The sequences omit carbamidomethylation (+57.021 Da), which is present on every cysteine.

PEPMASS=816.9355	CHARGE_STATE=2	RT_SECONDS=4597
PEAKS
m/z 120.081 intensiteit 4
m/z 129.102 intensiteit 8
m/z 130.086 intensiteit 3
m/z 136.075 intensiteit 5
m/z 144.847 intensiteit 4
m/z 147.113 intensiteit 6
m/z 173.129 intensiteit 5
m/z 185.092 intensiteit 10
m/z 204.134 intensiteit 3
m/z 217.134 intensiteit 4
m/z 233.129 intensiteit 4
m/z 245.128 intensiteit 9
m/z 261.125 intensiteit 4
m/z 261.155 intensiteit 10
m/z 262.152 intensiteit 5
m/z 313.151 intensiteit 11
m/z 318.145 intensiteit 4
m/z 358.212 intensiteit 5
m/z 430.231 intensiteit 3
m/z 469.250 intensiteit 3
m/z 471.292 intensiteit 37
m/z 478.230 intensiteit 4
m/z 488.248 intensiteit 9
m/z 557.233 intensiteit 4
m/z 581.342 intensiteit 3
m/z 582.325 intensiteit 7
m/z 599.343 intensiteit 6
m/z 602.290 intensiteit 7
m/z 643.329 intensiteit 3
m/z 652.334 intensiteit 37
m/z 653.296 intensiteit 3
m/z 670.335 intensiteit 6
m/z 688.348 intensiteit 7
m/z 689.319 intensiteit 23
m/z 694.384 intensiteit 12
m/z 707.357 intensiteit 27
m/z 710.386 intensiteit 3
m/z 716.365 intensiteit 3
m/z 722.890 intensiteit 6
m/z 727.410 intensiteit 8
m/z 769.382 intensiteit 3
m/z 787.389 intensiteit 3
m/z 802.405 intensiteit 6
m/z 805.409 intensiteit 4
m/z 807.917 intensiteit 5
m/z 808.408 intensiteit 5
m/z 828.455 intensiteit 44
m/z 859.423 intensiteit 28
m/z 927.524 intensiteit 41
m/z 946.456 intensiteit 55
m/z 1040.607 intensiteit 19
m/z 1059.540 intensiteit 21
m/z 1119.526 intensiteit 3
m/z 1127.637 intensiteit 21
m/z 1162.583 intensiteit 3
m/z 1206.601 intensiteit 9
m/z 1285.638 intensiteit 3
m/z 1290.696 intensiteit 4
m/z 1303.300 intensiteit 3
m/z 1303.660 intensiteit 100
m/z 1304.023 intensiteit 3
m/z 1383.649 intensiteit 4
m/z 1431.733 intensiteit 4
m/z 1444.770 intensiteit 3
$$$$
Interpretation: STGPYSLVTQQPLGGK
Probability correct: 0.99
Competing matches: n/a
Modified residues: none
Formula: C72H117N19O24
Calculated mass: 1631.8519 Da
Matched intensity: 37%
Backbone bonds with an ion: 13 of 15
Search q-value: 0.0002
From protein: DNA-directed RNA polymerase subunit beta (rpoB, A0A9E4NJC5)
Location: 1263-1278
Order not fixed by the main ion series: S1-T2, P12-L13
Identified fragments: 129.102 [y1-H2O] | 130.086 [y1-NH3] | 136.075 [imm Y] | 147.113 [y1] | 204.134 [y2] | 261.155 [y3] | 318.145 [int GPY] | 471.292 [y5] | 582.325 [y6-NH3] | 599.343 [y6] | 694.384 [y13²⁺] | 710.386 [y7-NH3] | 722.890 [y14²⁺] | 727.410 [y7] | 787.389 [b8-H2O] | 805.409 [b8] | 807.917 [p-H2O²⁺] | 828.455 [y8] | 927.524 [y9] | 1040.607 [y10] | 1127.637 [y11] | 1162.583 [b11] | 1290.696 [y12] | 1444.770 [y14]

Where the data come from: enzyme=trypsin. Fragmentation: HCD; instrument: Q Exactive HF.